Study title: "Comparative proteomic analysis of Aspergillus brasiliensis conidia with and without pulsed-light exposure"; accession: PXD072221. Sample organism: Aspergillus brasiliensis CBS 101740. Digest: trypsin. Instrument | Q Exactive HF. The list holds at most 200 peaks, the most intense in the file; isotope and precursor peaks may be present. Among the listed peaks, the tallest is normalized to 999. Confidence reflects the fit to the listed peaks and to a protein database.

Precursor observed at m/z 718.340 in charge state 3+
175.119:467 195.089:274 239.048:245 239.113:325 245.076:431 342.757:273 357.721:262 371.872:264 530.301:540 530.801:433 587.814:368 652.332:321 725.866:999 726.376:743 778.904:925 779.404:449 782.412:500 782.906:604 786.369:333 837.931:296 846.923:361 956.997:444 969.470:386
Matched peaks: 175.119 [y1 +R]; 530.301 [y8^2]; 587.814 [y9^2 +D]; 652.332 [y10^2 +E]; 725.866 [y11^2 +F]; 782.412 [y12^2 +L]; 837.931 [y13-H2O^2]; 245.076 [internal DE]; 530.801 [y8^2 M+1]
What it could be:
1. ESDEELFEDEPIEFIRR | 90%
PTMs: none
Backbone bonds with an ion: 6 of 16
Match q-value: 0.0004
Taxon: Aspergillus brasiliensis
Precursor neutral mass: 2151.998 Da
Order taken from the database: E1-E5, E10-R16